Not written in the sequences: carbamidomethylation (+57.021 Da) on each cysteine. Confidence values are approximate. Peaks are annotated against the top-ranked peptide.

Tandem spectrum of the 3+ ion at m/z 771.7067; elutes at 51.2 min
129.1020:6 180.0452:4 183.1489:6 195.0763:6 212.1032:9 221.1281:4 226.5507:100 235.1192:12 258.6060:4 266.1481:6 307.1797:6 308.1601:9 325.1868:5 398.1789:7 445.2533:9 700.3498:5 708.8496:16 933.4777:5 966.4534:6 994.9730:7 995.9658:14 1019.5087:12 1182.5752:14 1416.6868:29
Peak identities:
y13: 1416.6868
y13^2: 708.8496
y11: 1182.5752
y10: 1019.5087
int PH: 235.1192
y4: 445.2533
b3-NH3: 308.1601
b2: 212.1032
y20^2: 994.9730
b3-H2O: 307.1797
b2-NH3: 195.0763
y19^2: 966.4534
b3: 325.1868
Candidate peptides: {"NPLGGGNGMVPHYSGTTLDAQAR": "90%"}
Modified residues: none
Chemical formula: C97H153N31O33S
Theoretical neutral mass: 2312.0968 Da
Backbone bonds with an ion: 7 of 22
From protein: Formate dehydrogenase (FOMPIDRAFT_1039841, S8G416)

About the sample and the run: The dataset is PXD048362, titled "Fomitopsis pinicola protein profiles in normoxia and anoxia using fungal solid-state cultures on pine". The analysed material came from Fomitopsis pinicola. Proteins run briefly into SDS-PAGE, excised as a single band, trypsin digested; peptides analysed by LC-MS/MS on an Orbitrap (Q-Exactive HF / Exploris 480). Proteins were proteolysed with trypsin. What were the spectra measured on? Orbitrap Exploris 480.